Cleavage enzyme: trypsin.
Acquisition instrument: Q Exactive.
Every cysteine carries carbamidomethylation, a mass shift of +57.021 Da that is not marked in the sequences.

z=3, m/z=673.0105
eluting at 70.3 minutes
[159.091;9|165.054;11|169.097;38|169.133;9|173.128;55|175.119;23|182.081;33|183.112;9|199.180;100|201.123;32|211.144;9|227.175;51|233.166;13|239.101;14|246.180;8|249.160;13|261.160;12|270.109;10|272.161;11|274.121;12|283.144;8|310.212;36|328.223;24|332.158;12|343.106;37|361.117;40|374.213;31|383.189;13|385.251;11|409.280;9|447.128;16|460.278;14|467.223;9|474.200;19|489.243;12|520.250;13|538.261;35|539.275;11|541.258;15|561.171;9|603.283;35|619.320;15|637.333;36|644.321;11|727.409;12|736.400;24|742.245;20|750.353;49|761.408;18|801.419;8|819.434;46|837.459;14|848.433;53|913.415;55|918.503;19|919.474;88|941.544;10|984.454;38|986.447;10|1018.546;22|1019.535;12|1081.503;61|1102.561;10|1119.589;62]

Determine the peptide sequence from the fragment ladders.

Precursor m/z 673.0105, charge 3+, neutral mass 2016.010 Da.

y-ion series, C-terminus onward, starting at 19.018 (water plus a proton):
y1 175.119: +156.101 = R
y3 374.213: +199.094 = tentatively A + Q, order unknown
y4 489.243: +115.030 = D
y5 603.283: +114.040 = N
y6 750.353: +147.070 = F
y7 913.415: +163.062 = Y
y8 984.454: +71.039 = A
y9 1081.503: +97.049 = P
Delta mass, final y ion to intact peptide (MH+): 935.51 = residues left unassigned

b ladder as read from the N-terminus, with a proton (1.007) as the base:
b(n) 467.223: +466.216 = residues left unassigned
b(n) 538.261: +71.038 = A
b(n) 637.333: +99.072 = V
b(n) 736.400: +99.067 = V
b(n) 837.459: +101.059 = T

From b 837.459, y 1081.503 and the neutral mass: 99.06 = V

Result: [gap 466.216]AVVTVPAYFND[gap 199.094]R, incomplete where a mass is shown.

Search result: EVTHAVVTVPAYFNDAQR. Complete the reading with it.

Gap 466.216 -> EVTH (466.218)
Gap 199.094 -> AQ (199.096)
Whole peptide: calculated 2016.006 Da, measured 2016.010.

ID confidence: almost certain, 99%
Annotation:
  175.119 y1
  201.123 a2
  332.158 internal PAY
  374.213 y3
  467.223 b4
  489.243 y4
  520.250 b5-H2O
  538.261 b5
  541.258 y9++
  603.283 y5
  619.320 b6-H2O
  637.333 b6
  736.400 b7
  750.353 y6
  819.434 b8-H2O
  837.459 b8
  913.415 y7
  918.503 b9-H2O
  984.454 y8
  1081.503 y9